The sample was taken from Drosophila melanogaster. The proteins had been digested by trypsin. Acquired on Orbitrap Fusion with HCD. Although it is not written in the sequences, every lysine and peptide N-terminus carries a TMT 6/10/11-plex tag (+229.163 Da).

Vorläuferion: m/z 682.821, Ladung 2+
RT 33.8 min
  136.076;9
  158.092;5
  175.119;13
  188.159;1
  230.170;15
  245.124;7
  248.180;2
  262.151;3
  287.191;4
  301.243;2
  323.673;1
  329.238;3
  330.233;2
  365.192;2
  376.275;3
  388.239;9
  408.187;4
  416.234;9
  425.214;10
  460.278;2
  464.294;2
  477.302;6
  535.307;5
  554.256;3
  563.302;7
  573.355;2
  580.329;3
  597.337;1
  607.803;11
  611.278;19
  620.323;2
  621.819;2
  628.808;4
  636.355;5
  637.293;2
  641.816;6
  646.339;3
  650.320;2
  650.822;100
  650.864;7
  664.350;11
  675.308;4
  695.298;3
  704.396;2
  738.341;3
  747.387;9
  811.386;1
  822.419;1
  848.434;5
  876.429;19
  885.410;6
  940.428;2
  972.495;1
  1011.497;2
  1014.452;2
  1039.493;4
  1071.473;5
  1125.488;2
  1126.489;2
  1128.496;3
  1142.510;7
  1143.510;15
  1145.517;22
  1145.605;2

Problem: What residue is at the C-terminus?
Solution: Arginine [R].

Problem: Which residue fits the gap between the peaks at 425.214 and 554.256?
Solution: The observed gap, 129.042, agrees with the residue mass of glutamate (E), 129.043.

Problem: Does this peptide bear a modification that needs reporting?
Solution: Yes. Modification list: oxidation on M5.

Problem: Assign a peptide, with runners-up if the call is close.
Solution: GEFTM(+15.99)EYSR
Assignment confidence: 0.99
Alternative assignments: none

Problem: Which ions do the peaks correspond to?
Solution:
| m/z | ion |
|---|---|
| 650.822 | precursor-CH4SO++ |
| 876.429 | b6-CH4SO |
| 230.170 | whole tag |
| 175.119 | y1 |
| 664.350 | b4 |
| 425.214 | y3 |
| 136.076 | imm(Y) |
| 416.234 | b2 |
| 388.239 | a2 |
| 747.387 | b5-CH4SO |
| 563.302 | b3 |
| 245.124 | y2-NH3 |
| 885.410 | y7-CH4SO |
| 636.355 | a4 |
| 535.307 | a3 |
| 158.092 | y1-NH3 |
| 1039.493 | b7-CH4SO |
| 287.191 | b1 |
| 408.187 | y3-NH3 |
| 646.339 | b4-H2O |
| 554.256 | y4 |
| 262.151 | y2 |
| 738.341 | y6-CH4SO |
| 637.293 | y5-CH4SO |
| 940.428 | b6 |
| 1014.452 | y8-CH4SO |
| 811.386 | b5 |

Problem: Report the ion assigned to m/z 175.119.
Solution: For m/z 175.119, the assignment is y1: the last residue (R), charge 1+.

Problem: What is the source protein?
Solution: Elongation factor G, mitochondrial (mEFG1, Q9VM33), residues 705 to 713.